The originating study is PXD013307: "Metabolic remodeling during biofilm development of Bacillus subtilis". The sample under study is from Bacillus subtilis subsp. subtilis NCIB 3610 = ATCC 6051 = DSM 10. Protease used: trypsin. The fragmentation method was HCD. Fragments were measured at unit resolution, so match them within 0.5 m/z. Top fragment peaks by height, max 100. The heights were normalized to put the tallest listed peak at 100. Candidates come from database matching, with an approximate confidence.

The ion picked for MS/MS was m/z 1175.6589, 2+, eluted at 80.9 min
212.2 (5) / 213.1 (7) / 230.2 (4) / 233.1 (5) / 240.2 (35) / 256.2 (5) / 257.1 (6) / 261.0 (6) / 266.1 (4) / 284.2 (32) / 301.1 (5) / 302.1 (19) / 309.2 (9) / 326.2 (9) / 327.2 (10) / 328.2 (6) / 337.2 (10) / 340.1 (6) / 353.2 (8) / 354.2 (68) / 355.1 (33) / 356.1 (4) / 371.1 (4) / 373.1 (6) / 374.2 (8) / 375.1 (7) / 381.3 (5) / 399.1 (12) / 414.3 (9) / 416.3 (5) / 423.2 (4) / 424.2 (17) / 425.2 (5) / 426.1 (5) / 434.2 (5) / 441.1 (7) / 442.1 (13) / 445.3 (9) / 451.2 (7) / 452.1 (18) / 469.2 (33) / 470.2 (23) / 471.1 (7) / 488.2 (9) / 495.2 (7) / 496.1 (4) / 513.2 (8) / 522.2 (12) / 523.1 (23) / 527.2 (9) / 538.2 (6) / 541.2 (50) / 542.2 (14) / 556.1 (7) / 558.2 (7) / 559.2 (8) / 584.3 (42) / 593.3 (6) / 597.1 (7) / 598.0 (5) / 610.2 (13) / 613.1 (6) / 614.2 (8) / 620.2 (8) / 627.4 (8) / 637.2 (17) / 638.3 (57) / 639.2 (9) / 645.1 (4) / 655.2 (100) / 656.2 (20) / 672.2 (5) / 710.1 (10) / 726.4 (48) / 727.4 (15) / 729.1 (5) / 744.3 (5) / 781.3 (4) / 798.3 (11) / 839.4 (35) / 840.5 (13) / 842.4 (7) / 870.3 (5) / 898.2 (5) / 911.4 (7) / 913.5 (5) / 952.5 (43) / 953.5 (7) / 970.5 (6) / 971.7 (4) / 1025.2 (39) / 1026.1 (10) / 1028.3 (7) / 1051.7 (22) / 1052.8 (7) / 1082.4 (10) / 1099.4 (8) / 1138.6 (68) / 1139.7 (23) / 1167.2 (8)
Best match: no confident match